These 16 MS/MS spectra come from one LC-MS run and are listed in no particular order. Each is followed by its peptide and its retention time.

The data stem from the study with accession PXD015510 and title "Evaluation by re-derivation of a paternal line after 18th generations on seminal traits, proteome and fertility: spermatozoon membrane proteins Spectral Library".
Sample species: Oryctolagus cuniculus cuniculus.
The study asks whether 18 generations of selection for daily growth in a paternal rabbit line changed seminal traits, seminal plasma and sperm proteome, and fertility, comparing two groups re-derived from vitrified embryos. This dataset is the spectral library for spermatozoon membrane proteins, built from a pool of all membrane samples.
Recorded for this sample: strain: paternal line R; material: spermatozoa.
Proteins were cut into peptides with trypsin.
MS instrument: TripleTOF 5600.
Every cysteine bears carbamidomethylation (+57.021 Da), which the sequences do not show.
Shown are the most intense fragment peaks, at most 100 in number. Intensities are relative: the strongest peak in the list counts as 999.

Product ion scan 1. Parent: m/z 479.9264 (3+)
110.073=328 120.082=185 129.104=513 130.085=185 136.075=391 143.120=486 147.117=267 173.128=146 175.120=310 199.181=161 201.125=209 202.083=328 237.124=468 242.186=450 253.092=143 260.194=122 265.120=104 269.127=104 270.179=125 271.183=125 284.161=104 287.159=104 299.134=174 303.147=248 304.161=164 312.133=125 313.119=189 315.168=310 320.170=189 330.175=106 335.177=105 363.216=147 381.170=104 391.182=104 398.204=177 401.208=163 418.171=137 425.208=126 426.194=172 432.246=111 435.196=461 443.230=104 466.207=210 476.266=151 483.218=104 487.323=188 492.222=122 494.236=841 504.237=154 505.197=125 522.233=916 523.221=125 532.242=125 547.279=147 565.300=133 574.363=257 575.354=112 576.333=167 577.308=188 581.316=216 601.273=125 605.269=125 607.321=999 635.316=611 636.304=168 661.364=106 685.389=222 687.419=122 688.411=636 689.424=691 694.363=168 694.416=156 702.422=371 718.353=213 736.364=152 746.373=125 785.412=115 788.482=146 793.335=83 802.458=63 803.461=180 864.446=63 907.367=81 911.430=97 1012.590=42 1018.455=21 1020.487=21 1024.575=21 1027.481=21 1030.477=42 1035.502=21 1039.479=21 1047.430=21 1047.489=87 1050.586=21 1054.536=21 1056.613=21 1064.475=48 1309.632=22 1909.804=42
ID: YRDSLTQSNLIK (confidence 0.99)
Assigned peaks:
  130.085 y1-NH3
  136.075 imm Y
  242.186 y2-H2O
  260.194 y2
  303.147 b2-NH3
  315.168 internal-SNL
  320.170 b2
  418.171 b3-NH3
  435.196 b3
  487.323 y4
  494.236 a4
  505.197 b4-NH3
  522.233 b4
  574.363 y5
  607.321 a5
  635.316 b5
  685.389 y6-NH3
  702.422 y6
  718.353 b6-H2O
  736.364 b6
  803.461 y7
  1047.489 b9-H2O
RT: 23.9 min

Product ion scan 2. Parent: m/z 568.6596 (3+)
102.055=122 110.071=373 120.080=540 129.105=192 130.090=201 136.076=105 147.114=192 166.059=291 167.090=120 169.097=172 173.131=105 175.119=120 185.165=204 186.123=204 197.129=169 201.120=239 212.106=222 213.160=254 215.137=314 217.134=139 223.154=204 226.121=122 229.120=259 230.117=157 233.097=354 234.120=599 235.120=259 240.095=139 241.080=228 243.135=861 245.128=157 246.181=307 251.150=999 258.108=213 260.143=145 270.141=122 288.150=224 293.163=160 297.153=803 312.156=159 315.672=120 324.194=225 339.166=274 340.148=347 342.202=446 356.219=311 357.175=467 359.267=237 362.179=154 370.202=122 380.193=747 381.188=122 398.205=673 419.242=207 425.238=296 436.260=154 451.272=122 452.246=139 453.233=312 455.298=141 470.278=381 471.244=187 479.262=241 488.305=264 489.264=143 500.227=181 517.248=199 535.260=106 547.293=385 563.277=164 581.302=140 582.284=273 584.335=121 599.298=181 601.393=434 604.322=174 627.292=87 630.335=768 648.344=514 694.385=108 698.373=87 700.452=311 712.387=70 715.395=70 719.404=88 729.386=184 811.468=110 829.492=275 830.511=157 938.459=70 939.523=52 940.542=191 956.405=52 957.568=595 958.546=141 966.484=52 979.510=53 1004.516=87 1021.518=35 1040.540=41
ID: IHPAQTVQEVLELVK (confidence 0.99)
Assigned peaks:
  102.055 imm E
  110.071 imm H
  147.114 y1
  201.120 b4-H2O 2+
  223.154 a2
  246.181 y2
  251.150 b2
  315.672 b6-H2O 2+
  324.194 internal-EVL-H2O
  339.166 internal-VQE-H2O
  342.202 internal-EVL
  356.219 internal-LEL
  357.175 internal-VQE
  359.267 y3
  398.205 internal-PAQT
  419.242 b4
  470.278 y8-H2O 2+
  471.244 internal-EVLE
  488.305 y4
  547.293 b5
  601.393 y5
  630.335 b6-H2O
  648.344 b6
  700.452 y6
  829.492 y7
  940.542 y8-NH3
  957.568 y8
  1004.516 b9
RT: 46.7 min

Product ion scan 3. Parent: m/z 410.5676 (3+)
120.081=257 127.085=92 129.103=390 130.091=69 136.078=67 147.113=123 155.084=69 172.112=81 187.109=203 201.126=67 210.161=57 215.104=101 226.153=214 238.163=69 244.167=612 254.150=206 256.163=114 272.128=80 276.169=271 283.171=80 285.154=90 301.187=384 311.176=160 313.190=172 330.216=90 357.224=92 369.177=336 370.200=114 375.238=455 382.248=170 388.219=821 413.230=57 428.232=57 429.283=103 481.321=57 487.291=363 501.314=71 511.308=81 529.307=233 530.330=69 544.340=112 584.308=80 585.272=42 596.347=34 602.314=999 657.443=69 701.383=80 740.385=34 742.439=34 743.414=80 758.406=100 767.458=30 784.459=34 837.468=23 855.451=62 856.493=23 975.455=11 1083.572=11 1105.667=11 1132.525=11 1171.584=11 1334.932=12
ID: FKVPGVDVSGPK (confidence 0.99)
Assigned peaks:
  120.081 imm F
  129.103 y1-H2O
  147.113 y1
  187.109 internal-VS
  215.104 internal-VD
  226.153 y2-H2O
  244.167 y2
  254.150 internal-VPG
  276.169 b2
  301.187 y3
  357.224 b3-H2O
  369.177 internal-PGVD
  375.238 b3
  382.248 internal-KVPG
  388.219 y4
  413.230 b8-NH3 2+
  428.232 y9 2+
  487.291 y5
  511.308 b5-H2O
  529.307 b5
  584.308 y6-H2O
  602.314 y6
  701.383 y7
  740.385 y8-H2O
  743.414 b7
  758.406 y8
  855.451 y9
  1083.572 b11
RT: 28.9 min

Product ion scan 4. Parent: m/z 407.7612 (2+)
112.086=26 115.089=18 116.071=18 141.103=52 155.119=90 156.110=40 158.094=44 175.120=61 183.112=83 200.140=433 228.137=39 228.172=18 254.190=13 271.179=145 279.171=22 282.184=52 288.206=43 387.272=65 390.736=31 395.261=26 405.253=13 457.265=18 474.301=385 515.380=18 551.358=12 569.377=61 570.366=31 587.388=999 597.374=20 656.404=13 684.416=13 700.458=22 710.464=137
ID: NILSVLR (confidence 0.99)
Assigned peaks:
  112.086 imm R-NH3
  158.094 y1-NH3
  175.120 y1
  200.140 a2
  228.137 b2
  271.179 y2-NH3
  288.206 y2
  387.272 y3
  474.301 y4
  569.377 y5-H2O
  570.366 y5-NH3
  587.388 y5
  700.458 y6
RT: 35.8 min

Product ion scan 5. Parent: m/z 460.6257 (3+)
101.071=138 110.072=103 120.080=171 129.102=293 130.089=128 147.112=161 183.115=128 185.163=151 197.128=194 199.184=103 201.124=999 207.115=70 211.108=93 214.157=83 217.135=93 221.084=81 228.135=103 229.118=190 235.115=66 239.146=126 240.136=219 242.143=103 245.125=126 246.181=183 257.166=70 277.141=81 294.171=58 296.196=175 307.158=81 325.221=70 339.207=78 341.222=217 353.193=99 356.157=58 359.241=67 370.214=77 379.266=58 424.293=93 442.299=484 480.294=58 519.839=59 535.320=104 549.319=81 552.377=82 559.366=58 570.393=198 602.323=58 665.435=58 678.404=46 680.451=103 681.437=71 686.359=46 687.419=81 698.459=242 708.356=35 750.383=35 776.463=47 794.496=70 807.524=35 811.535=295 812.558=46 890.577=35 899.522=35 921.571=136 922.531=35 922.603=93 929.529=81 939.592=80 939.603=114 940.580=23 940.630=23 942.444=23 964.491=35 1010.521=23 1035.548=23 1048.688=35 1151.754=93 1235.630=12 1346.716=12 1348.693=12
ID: DLLVQIQKPVVK (confidence 0.99)
Assigned peaks:
  101.071 imm Q
  129.102 y1-H2O
  147.112 y1
  201.124 a2
  211.108 b2-H2O
  229.118 b2
  246.181 y2
  296.196 internal-PVV
  325.221 internal-KPV
  341.222 y6-NH3 2+
  424.293 y4-H2O
  442.299 y4
  519.839 y9 2+
  570.393 y5
  681.437 y6-NH3
  698.459 y6
  811.535 y7
  939.603 y8
  1151.754 y10
RT: 32.5 min

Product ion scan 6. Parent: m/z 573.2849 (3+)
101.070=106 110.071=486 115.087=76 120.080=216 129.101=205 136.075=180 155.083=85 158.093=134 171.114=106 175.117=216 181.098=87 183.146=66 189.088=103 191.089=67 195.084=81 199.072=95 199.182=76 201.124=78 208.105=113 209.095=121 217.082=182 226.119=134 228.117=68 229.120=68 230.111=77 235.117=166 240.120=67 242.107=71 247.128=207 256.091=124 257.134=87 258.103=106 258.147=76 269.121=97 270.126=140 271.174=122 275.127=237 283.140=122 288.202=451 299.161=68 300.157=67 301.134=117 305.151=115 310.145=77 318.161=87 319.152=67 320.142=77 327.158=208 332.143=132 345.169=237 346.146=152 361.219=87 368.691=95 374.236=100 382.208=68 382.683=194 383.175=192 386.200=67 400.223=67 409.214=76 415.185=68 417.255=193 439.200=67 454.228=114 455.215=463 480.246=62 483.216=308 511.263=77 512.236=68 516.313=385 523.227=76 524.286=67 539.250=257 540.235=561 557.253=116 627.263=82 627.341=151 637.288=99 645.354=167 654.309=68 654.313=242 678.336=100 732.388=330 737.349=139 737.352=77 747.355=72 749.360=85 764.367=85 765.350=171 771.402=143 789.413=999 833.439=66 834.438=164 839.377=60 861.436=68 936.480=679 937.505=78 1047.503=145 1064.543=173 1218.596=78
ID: QPHHGPQFGSEVELR (confidence 0.99)
Assigned peaks:
  101.070 a1
  110.071 imm H
  120.080 imm F
  158.093 y1-NH3
  175.117 y1
  189.088 internal-SE-CO
  199.072 internal-SE-H2O
  201.124 internal-EV-CO
  208.105 b2-H2O
  209.095 b2-NH3
  217.082 internal-SE
  226.119 b2
  229.120 internal-EV
  235.117 internal-PH
  242.107 b4-NH3 2+
  247.128 internal-HH-CO
  270.126 b5-H2O 2+
  271.174 y2-NH3
  275.127 internal-HH
  283.140 internal-GPQ
  288.202 y2
  332.143 internal-HHG
  345.169 b3-H2O
  346.146 b3-NH3
  382.683 b7-H2O 2+
  383.175 b7-NH3 2+
  386.200 y7-H2O 2+
  400.223 y3-NH3
  483.216 b4-NH3
  516.313 y4
  539.250 b5-H2O
  540.235 b5-NH3
  557.253 b5
  627.341 y5-H2O
  637.288 b6-NH3
  645.354 y5
  654.309 b6
  678.336 y12 2+
  732.388 y6
  764.367 b7-H2O
  765.350 b7-NH3
  771.402 y7-H2O
  789.413 y7
  936.480 y8
  1047.503 y9-NH3
  1064.543 y9
  1218.596 y11
RT: 21.5 min

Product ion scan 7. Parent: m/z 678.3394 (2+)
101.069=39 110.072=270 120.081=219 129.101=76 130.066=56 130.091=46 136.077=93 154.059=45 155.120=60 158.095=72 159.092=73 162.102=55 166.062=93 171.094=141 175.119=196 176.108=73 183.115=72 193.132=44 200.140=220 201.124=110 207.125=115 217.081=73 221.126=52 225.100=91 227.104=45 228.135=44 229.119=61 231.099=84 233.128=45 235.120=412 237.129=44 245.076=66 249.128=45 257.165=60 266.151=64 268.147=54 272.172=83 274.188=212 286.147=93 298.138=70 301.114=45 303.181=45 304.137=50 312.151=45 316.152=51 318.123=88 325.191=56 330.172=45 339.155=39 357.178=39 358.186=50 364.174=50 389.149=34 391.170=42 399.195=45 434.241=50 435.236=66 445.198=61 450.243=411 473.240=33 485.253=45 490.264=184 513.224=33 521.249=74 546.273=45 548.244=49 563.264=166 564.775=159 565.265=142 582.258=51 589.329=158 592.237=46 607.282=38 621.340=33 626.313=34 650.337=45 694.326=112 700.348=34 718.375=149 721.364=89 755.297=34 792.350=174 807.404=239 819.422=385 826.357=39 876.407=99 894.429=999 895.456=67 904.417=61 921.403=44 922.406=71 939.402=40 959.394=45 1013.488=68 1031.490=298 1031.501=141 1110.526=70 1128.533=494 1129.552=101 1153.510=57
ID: NLPHSLEDFQR (confidence 0.99)
Assigned peaks:
  110.072 imm H
  120.081 imm F
  158.095 y1-NH3
  175.119 y1
  200.140 a2
  201.124 internal-SL
  207.125 internal-PH-CO
  217.081 internal-ED-CO
  225.100 internal-HS
  228.135 b2
  235.120 internal-PH
  245.076 internal-ED
  286.147 y2-NH3
  303.181 y2
  325.191 b3
  435.236 internal-LPHS
  445.198 b8-NH3 2+
  450.243 y3
  548.244 y4-NH3
  564.775 y9 2+
  565.265 y4
  694.326 y5
  807.404 y6
  876.407 y7-H2O
  894.429 y7
  1013.488 y8-H2O
  1031.490 y8
  1110.526 y9-H2O
  1128.533 y9
RT: 28.2 min

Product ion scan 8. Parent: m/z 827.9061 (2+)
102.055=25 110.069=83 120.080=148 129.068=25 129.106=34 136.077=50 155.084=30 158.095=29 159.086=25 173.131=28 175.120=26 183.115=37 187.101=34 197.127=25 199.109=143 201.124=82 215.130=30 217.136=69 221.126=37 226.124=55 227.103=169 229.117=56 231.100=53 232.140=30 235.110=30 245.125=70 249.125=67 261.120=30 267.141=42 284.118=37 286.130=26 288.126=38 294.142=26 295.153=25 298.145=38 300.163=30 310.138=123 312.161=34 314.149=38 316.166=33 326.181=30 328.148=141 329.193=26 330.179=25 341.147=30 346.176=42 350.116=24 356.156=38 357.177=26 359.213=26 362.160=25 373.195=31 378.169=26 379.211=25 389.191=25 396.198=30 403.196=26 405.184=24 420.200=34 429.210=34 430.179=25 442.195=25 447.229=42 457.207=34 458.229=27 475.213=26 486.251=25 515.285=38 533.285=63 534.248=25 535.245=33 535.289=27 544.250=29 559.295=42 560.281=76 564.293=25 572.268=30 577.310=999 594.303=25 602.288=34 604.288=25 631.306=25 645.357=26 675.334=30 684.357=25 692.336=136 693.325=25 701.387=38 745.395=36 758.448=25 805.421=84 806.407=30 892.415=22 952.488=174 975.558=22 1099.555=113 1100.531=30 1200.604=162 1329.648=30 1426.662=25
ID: EVPETFFIDPFTGR (confidence 0.99)
Assigned peaks:
  102.055 a1
  120.080 imm F
  158.095 y1-NH3
  175.120 y1
  197.127 internal-VP
  199.109 internal-PE-CO
  201.124 a2
  227.103 internal-PE
  229.117 b2
  232.140 y2
  249.125 internal-TF
  310.138 internal-PET-H2O
  328.148 internal-PET
  346.176 internal-PFT
  403.196 internal-PFTG
  559.295 y5-H2O
  560.281 y5-NH3
  577.310 y5
  692.336 y6
  805.421 y7
  952.488 y8
  1099.555 y9
  1200.604 y10
  1329.648 y11
RT: 51.4 min

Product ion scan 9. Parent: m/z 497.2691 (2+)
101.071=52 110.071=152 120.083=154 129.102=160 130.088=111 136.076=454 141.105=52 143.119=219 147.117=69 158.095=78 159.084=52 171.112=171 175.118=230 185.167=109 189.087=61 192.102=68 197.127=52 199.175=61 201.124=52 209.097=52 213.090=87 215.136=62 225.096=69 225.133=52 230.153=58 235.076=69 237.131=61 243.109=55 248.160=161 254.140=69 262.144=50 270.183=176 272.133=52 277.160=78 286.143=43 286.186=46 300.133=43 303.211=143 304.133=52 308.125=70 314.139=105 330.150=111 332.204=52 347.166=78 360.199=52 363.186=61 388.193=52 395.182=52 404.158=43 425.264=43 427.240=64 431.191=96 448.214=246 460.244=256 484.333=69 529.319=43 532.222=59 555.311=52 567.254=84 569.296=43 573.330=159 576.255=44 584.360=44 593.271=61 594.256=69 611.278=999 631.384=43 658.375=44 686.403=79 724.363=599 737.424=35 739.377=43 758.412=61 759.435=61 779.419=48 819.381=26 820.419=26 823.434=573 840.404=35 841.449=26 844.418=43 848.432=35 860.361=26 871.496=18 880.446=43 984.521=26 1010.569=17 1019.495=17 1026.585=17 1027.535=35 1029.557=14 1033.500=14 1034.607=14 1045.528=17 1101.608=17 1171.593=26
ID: GIVIYTGDR (confidence 0.99)
Assigned peaks:
  136.076 imm Y
  143.119 a2
  158.095 y1-NH3
  171.112 b2
  175.118 y1
  270.183 b3
  272.133 y2-H2O
  347.166 y3
  431.191 y4-NH3
  448.214 y4
  460.244 y8-NH3 2+
  593.271 y5-H2O
  594.256 y5-NH3
  611.278 y5
  724.363 y6
  823.434 y7
RT: 24.6 min

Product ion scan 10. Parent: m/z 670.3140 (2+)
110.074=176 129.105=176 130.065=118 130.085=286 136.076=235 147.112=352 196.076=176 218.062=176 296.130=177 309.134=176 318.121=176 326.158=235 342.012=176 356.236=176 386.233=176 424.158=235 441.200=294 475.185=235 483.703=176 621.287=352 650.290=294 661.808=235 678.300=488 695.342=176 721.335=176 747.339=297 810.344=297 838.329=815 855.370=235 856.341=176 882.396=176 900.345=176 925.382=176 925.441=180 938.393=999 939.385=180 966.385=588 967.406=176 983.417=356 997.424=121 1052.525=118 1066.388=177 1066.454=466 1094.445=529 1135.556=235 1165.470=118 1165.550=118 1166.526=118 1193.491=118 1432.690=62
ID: WRDYGCQQVK (confidence 0.99)
Assigned peaks:
  130.085 y1-NH3
  136.076 imm Y
  147.112 y1
  326.158 b2-NH3
  475.185 b7-NH3 2+
  483.703 b7 2+
  621.287 b4
  661.808 prec-NH3 2+
  678.300 b5
  838.329 b6
  882.396 y7
  938.393 a7
  966.385 b7
  997.424 y8
  1066.454 a8
  1094.445 b8
RT: 16.9 min

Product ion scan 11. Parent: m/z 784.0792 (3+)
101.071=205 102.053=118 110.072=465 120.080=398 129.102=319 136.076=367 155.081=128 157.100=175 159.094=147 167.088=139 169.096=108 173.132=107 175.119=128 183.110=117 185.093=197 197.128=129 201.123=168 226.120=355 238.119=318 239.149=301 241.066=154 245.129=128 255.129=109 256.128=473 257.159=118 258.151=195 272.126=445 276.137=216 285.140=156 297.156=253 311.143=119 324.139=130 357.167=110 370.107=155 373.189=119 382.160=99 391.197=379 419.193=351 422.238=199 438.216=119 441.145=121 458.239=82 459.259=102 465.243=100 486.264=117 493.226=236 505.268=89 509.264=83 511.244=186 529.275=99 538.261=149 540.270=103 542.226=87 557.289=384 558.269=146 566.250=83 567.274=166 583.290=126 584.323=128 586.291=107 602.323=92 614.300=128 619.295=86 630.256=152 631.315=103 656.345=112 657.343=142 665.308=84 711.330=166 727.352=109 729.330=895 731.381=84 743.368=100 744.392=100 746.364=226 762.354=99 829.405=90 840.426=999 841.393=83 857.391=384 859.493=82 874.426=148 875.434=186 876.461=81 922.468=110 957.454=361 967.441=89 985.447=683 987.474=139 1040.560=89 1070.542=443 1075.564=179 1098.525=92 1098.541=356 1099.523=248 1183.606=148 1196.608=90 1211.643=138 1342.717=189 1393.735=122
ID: VRWDGDQQLLVTVPSAYFQK (confidence 0.99)
Assigned peaks:
  101.071 imm Q
  120.080 b2-NH3 2+
  129.102 y1-H2O
  136.076 imm Y
  159.094 imm W
  238.119 internal-PSA-H2O
  239.149 b2-NH3
  256.128 internal-PSA
  257.159 y2-H2O
  419.193 internal-PSAY
  422.238 y3
  493.226 b8 2+
  557.289 b4
  614.300 b5
  656.345 y5
  711.330 b6-H2O
  729.330 b6
  743.368 y6
  840.426 y7
  857.391 b7
  922.468 y8-NH3
  957.454 a8
  967.441 b8-H2O
  985.447 b8
  1040.560 y9
  1070.542 a9
  1098.525 b9
  1393.735 b12-H2O
RT: 43.6 min

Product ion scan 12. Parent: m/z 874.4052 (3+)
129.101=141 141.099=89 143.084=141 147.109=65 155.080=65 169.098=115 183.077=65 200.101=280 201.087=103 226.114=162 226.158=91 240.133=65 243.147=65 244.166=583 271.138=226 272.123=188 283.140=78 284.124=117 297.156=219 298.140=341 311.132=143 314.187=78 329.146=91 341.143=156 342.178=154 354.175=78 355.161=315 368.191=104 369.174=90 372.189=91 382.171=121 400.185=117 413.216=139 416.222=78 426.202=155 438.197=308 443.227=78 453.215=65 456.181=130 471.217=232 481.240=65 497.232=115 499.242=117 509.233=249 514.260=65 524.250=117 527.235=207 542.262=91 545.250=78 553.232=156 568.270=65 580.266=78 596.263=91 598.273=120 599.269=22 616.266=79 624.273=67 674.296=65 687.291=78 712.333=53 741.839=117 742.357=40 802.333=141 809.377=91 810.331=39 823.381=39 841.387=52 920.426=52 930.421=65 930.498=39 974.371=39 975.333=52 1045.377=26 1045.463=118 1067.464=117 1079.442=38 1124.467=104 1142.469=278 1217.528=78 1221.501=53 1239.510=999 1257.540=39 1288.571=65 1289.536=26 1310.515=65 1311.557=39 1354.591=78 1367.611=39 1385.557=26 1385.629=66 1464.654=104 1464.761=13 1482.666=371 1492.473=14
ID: AAEAGAAAPAEGTAPPAGDDAGKEEGDPK (confidence 0.98)
Assigned peaks:
  129.101 y1-H2O
  143.084 b2
  200.101 internal-AGA
  240.133 internal-AAP
  244.166 y2
  271.138 internal-AGAA
  272.123 b3
  298.140 internal-PAE
  329.146 y6-NH3 2+
  341.143 internal-PAGD
  355.161 internal-PAEG
  369.174 internal-APAE
  372.189 a5
  382.171 b5-H2O
  400.185 b5
  416.222 y4
  438.197 internal-PPAGD
  443.227 a6
  453.215 b6-H2O
  471.217 b6
  514.260 a7
  524.250 b7-H2O
  542.262 b7
  545.250 y5
  674.296 y6
  741.839 y15 2+
  1045.463 y10
  1067.464 y23-NH3 2+
  1217.528 y12
  1288.571 y13
  1367.611 y14-H2O
  1385.629 y14
  1464.654 y15-H2O
  1482.666 y15
RT: 17.0 min

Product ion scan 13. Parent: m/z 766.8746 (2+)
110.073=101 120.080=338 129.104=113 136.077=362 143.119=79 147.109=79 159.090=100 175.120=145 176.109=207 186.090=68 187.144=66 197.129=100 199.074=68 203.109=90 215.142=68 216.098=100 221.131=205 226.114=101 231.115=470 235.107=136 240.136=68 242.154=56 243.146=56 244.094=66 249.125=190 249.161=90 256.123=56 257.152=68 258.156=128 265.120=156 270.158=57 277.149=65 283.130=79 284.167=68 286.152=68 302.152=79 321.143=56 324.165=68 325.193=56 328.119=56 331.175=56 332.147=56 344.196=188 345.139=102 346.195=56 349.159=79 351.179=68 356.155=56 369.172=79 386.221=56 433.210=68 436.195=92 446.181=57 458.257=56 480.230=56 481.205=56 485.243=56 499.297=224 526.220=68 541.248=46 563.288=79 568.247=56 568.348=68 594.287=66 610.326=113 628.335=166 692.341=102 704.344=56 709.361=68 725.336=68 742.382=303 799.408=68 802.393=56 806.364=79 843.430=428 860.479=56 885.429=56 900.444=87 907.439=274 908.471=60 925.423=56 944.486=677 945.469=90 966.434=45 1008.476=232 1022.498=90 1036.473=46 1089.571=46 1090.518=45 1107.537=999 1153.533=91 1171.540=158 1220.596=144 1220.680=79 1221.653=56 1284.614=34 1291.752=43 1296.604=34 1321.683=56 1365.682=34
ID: FTIYTTNELQM(ox)R (confidence 0.99)
Assigned peaks:
  120.080 imm F
  136.077 imm Y
  175.120 y1
  221.131 a2
  231.115 b2-H2O
  249.125 b2
  258.156 y2-CH4SO
  344.196 b3-H2O
  345.139 internal-TNE
  499.297 y4-CH4SO
  563.288 y4
  692.341 y5
  709.361 b6-H2O
  742.382 y6-CH4SO
  843.430 y7-CH4SO
  907.439 y7
  944.486 y8-CH4SO
  1008.476 y8
  1107.537 y9-CH4SO
  1153.533 y9-H2O
  1171.540 y9
  1284.614 y10
  1321.683 y11-CH4SO
RT: 32.0 min

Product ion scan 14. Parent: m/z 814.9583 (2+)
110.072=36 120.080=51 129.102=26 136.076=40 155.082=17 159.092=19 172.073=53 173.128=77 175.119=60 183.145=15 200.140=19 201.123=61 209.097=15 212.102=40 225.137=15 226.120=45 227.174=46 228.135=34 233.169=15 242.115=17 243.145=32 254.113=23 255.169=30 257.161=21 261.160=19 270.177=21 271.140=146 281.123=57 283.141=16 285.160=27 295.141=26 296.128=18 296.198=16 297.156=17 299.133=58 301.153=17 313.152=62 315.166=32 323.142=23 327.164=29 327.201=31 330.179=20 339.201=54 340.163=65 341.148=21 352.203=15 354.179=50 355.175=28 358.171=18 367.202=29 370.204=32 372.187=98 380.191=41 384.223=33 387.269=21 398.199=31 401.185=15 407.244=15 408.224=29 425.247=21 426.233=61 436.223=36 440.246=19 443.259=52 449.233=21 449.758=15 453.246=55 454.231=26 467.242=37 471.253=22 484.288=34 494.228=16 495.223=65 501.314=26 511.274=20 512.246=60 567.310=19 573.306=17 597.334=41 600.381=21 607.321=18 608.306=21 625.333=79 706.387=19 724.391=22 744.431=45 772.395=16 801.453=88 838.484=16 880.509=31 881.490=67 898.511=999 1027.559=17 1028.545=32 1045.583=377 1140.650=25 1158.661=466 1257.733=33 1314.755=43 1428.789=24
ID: SINGVLFPGGSVNLVR (confidence 0.99)
Assigned peaks:
  120.080 imm F
  155.082 internal-PG
  172.073 internal-NG
  173.128 a2
  175.119 y1
  200.140 internal-IN-CO
  201.123 b2
  212.102 internal-PGG
  228.135 internal-IN
  257.161 y2-NH3
  261.160 internal-LF
  271.140 internal-NGV
  297.156 b3-H2O
  299.133 internal-PGGS
  315.166 b3
  327.201 internal-VNL
  354.179 b4-H2O
  358.171 internal-GSVN
  372.187 b4
  384.223 internal-INGV
  387.269 y3
  443.259 a5
  449.758 y9 2+
  453.246 b5-H2O
  454.231 b5-NH3
  471.253 b5
  484.288 y4-NH3
  501.314 y4
  512.246 internal-PGGSVN
  567.310 b6-NH3
  600.381 y5
  706.387 y14-NH3 2+
  744.431 y7
  801.453 y8
  880.509 y9-H2O
  881.490 y9-NH3
  898.511 y9
  1027.559 y10-H2O
  1028.545 y10-NH3
  1045.583 y10
  1140.650 y11-H2O
  1158.661 y11
  1257.733 y12
  1314.755 y13
  1428.789 y14
RT: 42.0 min

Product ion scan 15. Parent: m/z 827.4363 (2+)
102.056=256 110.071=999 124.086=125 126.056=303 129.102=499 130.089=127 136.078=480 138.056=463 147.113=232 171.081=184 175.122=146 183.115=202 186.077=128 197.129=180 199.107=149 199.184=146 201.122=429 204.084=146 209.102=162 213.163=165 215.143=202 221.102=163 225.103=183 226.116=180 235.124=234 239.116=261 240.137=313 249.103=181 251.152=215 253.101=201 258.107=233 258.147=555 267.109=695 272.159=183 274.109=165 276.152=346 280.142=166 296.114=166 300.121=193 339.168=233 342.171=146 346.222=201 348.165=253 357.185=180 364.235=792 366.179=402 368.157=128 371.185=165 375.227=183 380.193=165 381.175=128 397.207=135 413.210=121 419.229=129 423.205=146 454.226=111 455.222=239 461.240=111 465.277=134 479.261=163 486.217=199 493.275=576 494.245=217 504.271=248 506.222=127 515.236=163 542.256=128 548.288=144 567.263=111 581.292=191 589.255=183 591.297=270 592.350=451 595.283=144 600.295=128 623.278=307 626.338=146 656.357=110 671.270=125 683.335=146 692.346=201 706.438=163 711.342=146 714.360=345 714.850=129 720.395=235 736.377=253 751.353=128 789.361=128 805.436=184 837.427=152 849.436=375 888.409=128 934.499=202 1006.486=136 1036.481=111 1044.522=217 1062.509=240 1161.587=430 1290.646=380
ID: LLHEVQELTSEVEK (confidence 0.99)
Assigned peaks:
  102.056 imm E
  110.071 imm H
  129.102 y1-H2O
  130.089 y1-NH3
  147.113 y1
  199.184 a2
  258.147 y2-H2O
  276.152 y2
  346.222 b3-H2O
  348.165 internal-HEV-H2O
  364.235 b3
  366.179 internal-HEV
  375.227 y3
  380.193 internal-LHE
  479.261 internal-LHEV
  486.217 internal-EVQE
  493.275 b4
  504.271 y4
  591.297 y5
  592.350 b5
  692.346 y6
  714.360 y12 2+
  720.395 b6
  805.436 y7
  849.436 b7
  1044.522 y9-H2O
  1161.587 y10
  1290.646 y11
RT: 34.0 min

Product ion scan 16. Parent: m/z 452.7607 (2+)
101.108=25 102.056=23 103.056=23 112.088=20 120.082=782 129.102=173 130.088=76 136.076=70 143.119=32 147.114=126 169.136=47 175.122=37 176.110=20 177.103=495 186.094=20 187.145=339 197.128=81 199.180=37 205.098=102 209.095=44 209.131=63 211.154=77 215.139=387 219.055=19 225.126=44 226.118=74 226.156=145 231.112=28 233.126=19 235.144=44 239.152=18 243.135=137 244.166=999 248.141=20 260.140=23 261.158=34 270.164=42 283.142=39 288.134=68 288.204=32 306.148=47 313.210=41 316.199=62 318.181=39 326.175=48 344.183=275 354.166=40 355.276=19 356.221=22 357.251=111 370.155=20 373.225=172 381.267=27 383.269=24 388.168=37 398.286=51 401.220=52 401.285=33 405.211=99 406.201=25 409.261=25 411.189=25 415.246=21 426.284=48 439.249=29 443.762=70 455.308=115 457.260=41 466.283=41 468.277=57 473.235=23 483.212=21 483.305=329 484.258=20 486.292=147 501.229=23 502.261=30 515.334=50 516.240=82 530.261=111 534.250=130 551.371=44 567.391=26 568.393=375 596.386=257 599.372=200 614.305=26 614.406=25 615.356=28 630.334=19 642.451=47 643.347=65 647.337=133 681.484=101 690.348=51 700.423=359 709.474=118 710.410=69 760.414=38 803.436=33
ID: GFTLEIPK (confidence 0.99)
Assigned peaks:
  101.108 imm K
  102.056 imm E
  120.082 imm F
  129.102 y1-H2O
  130.088 y1-NH3
  147.114 y1
  177.103 a2
  187.145 internal-TL-CO
  197.128 internal-TL-H2O
  205.098 b2
  215.139 internal-TL
  225.126 internal-LE-H2O
  226.156 y2-H2O
  243.135 internal-LE
  244.166 y2
  288.134 b3-H2O
  306.148 b3
  326.175 internal-TLE-H2O
  344.183 internal-TLE
  356.221 internal-LEI
  357.251 y3
  401.220 b4-H2O
  415.246 y7-H2O 2+
  443.762 prec-H2O 2+
  468.277 y4-H2O
  486.292 y4
  530.261 b5-H2O
  599.372 y5
  643.347 b6-H2O
  700.423 y6
RT: 34.7 min